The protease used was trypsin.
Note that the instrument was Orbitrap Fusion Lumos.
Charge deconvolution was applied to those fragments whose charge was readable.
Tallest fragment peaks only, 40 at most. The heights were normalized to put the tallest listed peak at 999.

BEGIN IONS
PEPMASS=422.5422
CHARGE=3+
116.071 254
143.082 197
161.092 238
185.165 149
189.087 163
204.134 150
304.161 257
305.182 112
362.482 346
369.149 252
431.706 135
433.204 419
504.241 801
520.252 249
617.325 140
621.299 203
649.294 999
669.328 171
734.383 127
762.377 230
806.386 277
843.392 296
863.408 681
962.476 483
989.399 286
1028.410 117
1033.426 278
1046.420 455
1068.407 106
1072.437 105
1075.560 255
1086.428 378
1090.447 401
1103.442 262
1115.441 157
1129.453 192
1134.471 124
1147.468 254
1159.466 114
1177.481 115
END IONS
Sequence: YRAEELAEER
Match probability: 99%
Modifications: none; Elemental formula: C53H84N16O20; Precursor mass error: -0.0 ppm; Intensity explained: 31%; Bond coverage: 5 of 9
Fragment annotation: y2 (304.161), y3 (433.204), y4 (504.241), y5 (617.325), b4 (520.252), b5 (649.294), b6 (762.377), a5 (621.299), a6 (734.383)